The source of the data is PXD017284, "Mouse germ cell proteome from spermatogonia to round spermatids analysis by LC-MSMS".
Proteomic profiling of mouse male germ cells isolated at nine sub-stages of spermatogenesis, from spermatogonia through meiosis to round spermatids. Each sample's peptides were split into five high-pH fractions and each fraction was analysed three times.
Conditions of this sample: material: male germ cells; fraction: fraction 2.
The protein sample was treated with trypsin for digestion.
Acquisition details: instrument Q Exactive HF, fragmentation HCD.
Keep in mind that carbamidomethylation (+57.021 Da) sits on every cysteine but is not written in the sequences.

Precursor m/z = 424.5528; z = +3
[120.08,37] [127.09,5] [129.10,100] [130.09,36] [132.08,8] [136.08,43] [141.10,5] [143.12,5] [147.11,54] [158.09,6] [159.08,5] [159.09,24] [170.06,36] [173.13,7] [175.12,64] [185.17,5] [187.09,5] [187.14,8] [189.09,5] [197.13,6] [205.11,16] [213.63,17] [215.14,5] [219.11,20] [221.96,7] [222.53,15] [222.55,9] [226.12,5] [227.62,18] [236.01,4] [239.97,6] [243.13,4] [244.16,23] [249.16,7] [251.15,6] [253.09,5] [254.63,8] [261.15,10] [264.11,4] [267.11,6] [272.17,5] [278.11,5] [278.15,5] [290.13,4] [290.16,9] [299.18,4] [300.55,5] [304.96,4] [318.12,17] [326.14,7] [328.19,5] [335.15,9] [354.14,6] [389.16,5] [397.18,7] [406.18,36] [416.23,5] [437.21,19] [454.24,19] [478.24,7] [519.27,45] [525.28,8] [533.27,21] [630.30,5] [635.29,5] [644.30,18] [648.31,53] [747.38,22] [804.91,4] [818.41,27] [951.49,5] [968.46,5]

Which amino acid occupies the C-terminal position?
That is arginine (R).

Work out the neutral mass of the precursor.
Mass (neutral) 1270.637 Da, computed as (m/z − 1.00728) × 3.

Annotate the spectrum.
| m/z | ion |
|---|---|
| 158.09 | y1-NH3+ |
| 159.09 | b3++ |
| 175.12 | y1+ |
| 219.11 | b4-NH3++ |
| 227.62 | b4++ |
| 254.63 | b5-NH3++ |
| 318.12 | y2-NH3+ |
| 326.14 | STH internal |
| 335.15 | y2+ |
| 389.16 | y3-NH3+ |
| 397.18 | STHA internal |
| 406.18 | y3+ |
| 437.21 | b4-NH3+ |
| 454.24 | b4+ |
| 478.24 | y8++ |
| 519.27 | y4+ |
| 525.28 | b5+ |
| 630.30 | y5-H2O+ |
| 648.31 | y5+ |
| 747.38 | y6+ |
| 818.41 | y7+ |

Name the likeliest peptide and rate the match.
KSTHAVELACR (0.99)

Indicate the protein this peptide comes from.
Ataxin-10 (Atxn10, P28658), residues 56 to 66.

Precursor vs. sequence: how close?
Referenced to the computed m/z of 424.5557, the error is -6.8 ppm.

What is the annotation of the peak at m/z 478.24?
Assignment for m/z 478.24: y8++, i.e. the last 8 residues (HAVELACR), charge 2+.

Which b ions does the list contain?
b3, b4 and b5.